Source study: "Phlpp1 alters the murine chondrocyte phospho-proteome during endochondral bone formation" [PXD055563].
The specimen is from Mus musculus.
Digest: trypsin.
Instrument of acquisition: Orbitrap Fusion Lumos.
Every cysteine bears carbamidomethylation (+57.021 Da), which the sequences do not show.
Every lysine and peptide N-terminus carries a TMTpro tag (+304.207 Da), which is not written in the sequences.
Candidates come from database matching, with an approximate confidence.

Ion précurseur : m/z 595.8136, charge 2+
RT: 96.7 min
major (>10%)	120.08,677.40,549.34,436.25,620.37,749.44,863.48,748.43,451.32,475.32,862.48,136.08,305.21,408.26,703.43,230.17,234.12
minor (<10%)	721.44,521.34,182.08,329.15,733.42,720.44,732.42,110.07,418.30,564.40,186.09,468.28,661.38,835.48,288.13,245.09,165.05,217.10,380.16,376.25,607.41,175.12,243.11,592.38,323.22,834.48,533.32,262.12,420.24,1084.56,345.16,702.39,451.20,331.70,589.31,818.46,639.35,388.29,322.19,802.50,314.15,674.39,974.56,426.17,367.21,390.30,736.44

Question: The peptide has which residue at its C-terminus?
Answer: Tyrosine (Y)

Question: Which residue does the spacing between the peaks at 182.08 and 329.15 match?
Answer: gap=147.07; residue=phenylalanine (F); residue mass=147.07

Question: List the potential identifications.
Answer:
1. MIAGANFY | firm

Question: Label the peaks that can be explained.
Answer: y1 182.08; y2 329.15; b1 436.25; b2 549.34; b3 620.37; b4 677.40; b5 748.43; b6 862.48; y3-NH3 426.17; a1 408.26; a2 521.34; a3 592.38; a5 720.44; a6 834.48; AN internal 186.09; NF-CO internal 234.12; GAN internal 243.11; NF internal 262.12; AGAN internal 314.15; immonium F 120.08; immonium Y 136.08; intact tag 305.21

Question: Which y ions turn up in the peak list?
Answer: y1 and y2.

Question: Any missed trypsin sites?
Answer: Count: 0.